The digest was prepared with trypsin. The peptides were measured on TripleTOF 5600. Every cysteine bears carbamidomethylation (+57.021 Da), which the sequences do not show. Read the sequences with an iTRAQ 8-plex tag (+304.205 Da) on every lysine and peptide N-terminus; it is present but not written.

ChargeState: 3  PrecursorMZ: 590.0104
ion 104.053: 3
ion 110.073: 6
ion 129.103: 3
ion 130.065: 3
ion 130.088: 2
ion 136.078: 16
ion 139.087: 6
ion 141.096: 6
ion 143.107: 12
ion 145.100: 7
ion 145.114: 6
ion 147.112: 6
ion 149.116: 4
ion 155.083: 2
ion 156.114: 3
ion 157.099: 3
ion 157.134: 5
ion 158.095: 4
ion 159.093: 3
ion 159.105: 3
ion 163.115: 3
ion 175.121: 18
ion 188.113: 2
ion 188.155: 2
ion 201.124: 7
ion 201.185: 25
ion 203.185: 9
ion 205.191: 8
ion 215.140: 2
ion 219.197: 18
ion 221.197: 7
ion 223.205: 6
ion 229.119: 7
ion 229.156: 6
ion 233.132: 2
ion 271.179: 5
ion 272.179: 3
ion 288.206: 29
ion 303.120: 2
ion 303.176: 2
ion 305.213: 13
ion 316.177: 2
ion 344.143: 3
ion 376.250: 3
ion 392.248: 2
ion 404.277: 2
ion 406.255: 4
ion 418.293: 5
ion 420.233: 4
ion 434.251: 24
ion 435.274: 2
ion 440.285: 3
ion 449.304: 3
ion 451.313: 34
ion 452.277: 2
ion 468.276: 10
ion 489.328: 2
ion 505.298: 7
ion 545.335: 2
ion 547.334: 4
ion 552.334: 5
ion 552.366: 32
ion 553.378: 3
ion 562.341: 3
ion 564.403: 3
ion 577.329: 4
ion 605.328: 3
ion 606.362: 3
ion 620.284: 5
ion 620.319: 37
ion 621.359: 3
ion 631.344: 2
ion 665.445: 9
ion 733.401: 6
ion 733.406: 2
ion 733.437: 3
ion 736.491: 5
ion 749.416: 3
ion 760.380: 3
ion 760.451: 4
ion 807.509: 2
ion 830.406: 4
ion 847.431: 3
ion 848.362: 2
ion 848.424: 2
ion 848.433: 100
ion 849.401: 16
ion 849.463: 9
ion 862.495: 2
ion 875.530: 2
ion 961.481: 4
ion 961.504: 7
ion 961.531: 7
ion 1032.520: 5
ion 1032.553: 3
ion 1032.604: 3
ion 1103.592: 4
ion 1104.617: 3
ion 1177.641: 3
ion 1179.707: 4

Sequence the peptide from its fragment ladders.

Precursor: m/z 590.0104; charge: 3+; neutral mass: 1767.009 Da.

y ladder from the C-terminus, baseline water + proton = 19.018:
y1 451.313: +432.295 = K(+304.21)
y2 552.366: +101.053 = T
y3 665.445: +113.079 = L/I
y4 736.491: +71.046 = A
y5 807.509: +71.018 = A
Between the last y ion and the whole peptide (MH+): 960.51 = a gap, left open

b ions, from the N-terminus, starting at a proton (1.007):
b1 434.251: +433.244 = E with the terminal +304.21
b2 505.298: +71.047 = A
b3 620.319: +115.021 = D
b4 733.401: +113.082 = L/I
b5 848.433: +115.032 = D
b6 961.504: +113.071 = L/I
b7 1032.553: +71.049 = A
b8 1103.592: +71.039 = A
The last b ion falls 646.41 short of MH+ minus water, which corresponds to a gap, left open

The peptide EADLDIAAITK is the match, with a theoretical mass of 1767.024 Da. Note that the steps do not separate L from I.

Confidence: 99%
Labelled peaks:
m/z 451.313: y1
m/z 552.366: y2
m/z 665.445: y3
m/z 736.491: y4
m/z 807.509: y5
m/z 434.251: b1
m/z 505.298: b2
m/z 620.319: b3
m/z 733.401: b4
m/z 848.433: b5
m/z 961.504: b6
m/z 1032.553: b7
m/z 1103.592: b8
m/z 830.406: b5-H2O
m/z 406.255: a1
m/z 344.143: internal DLD
m/z 305.213: cleaved tag